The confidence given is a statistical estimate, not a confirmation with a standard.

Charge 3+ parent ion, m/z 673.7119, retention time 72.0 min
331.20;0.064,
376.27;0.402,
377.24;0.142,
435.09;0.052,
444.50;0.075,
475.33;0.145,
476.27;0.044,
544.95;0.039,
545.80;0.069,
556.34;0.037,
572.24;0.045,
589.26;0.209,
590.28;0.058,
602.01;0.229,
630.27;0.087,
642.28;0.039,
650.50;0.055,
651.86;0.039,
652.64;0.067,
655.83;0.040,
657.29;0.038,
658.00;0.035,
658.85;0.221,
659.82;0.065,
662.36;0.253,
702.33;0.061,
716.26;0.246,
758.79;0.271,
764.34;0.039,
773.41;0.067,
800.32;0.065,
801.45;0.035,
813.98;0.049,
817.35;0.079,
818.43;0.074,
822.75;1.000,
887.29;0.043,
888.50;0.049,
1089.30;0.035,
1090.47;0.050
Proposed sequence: (tmt)-TPQISMSDIDLNVK(tmt)
Match probability: 99%
Could also be: none
Modified residues: a TMT 6/10/11-plex tag on the N-terminus and a TMT 6/10/11-plex tag on K14
Formula: C82[13C]8H153N19[15N]2O28S
Precursor error: +0.7 ppm
Bonds covered: 9 of 13
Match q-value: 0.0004
From protein: AHNAK nucleoprotein (Ahnak, E9Q616)
Residues: 4294-4307
Observed mass: 2018.114 Da
Fragment assignments:
331.20;0.064 [b1],
376.27;0.402 [y1],
377.24;0.142 [y1 13C],
435.09;0.052 [?],
444.50;0.075 [?],
475.33;0.145 [y2],
476.27;0.044 [y2 13C],
544.95;0.039 [?],
545.80;0.069 [?],
556.34;0.037 [b3],
572.24;0.045 [?],
589.26;0.209 [y3],
590.28;0.058 [y3 13C],
602.01;0.229 [b9^2+],
630.27;0.087 [?],
642.28;0.039 [?],
650.50;0.055 [?],
651.86;0.039 [?],
652.64;0.067 [?],
655.83;0.040 [?],
657.29;0.038 [?],
658.00;0.035 [?],
658.85;0.221 [?],
659.82;0.065 [?],
662.36;0.253 [?],
702.33;0.061 [y4],
716.26;0.246 [b11^2+],
758.79;0.271 [?],
764.34;0.039 [?],
773.41;0.067 [?],
800.32;0.065 [?],
801.45;0.035 [?],
813.98;0.049 [?],
817.35;0.079 [y5],
818.43;0.074 [?],
822.75;1.000 [b13^2+],
887.29;0.043 [b6],
888.50;0.049 [?],
1089.30;0.035 [b8],
1090.47;0.050 [?]

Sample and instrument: The analysed material came from Mus musculus. Liver proteomes from male and female mice of 58 Collaborative Cross inbred strains were profiled to study genetic and sex regulation of protein abundance and map protein QTLs. Samples were multiplexed in twelve TMT11plex sets with a pooled reference channel, each fractionated before LC-MS/MS. The protein sample was treated with trypsin for digestion. The mass spectrometer used was Orbitrap Fusion Lumos, with CID as the fragmentation method. Fragment tolerance: 0.5 m/z.